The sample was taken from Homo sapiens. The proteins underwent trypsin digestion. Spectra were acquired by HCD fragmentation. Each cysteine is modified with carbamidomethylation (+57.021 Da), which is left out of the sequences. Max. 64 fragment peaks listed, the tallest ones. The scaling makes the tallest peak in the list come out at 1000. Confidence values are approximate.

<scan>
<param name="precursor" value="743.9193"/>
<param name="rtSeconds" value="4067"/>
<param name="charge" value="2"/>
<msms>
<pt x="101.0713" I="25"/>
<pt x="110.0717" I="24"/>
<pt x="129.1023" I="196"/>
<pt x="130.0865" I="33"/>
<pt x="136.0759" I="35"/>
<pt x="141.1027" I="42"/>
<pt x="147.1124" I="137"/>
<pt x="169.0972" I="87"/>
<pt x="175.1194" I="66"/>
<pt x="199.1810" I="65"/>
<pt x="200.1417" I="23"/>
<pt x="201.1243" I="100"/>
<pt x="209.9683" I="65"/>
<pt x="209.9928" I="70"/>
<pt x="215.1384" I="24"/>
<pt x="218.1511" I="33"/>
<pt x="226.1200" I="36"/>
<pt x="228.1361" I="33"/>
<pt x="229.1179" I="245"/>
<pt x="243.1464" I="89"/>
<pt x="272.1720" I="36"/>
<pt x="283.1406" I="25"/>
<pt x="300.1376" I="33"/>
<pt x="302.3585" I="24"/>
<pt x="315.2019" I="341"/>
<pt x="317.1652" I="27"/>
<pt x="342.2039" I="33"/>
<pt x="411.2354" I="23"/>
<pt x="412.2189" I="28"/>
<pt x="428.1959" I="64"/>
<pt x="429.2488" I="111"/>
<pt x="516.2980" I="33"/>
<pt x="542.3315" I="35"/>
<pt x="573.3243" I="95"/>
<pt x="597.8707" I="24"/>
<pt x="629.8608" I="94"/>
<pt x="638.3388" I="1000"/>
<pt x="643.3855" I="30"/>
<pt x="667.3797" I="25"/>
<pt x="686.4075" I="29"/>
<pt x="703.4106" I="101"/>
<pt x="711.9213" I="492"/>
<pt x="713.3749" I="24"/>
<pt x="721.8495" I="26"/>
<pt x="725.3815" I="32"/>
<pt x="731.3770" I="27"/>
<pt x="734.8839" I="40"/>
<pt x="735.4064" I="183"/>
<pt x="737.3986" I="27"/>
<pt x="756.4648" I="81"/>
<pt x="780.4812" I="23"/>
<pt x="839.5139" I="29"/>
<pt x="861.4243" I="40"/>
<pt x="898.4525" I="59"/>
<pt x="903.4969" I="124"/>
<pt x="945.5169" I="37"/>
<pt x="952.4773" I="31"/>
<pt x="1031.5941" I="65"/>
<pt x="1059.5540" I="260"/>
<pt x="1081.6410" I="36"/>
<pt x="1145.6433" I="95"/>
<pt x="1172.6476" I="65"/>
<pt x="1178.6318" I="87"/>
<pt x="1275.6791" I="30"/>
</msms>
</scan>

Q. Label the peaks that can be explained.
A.
y1	147.1124
y2	218.1511
y3	315.2019
y4	429.2488
y5	542.3315
y6	643.3855
y7	756.4648
y8	903.4969
y9	1031.5941
y9(2+)	516.2980
y10	1145.6433
y10(2+)	573.3243
y11(2+)	629.8608
y12(2+)	686.4075
b2	229.1179
b3	342.2039
b6	731.3770
b8	945.5169
b10	1172.6476
y1-H2O	129.1023
y1-NH3	130.0865
y2-H2O	200.1417
y4-H2O	411.2354
y4-NH3	412.2189
y10-CH4SO	1081.6410
b6-CH4SO	667.3797
b6-H2O	713.3749
a2	201.1243
p-CH4SO(2+)	711.9213
p-NH3(2+)	735.4064
NPA internal	283.1406

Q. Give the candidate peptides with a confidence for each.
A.
* DLINKM[Oxidation]LTINPAK (almost certain)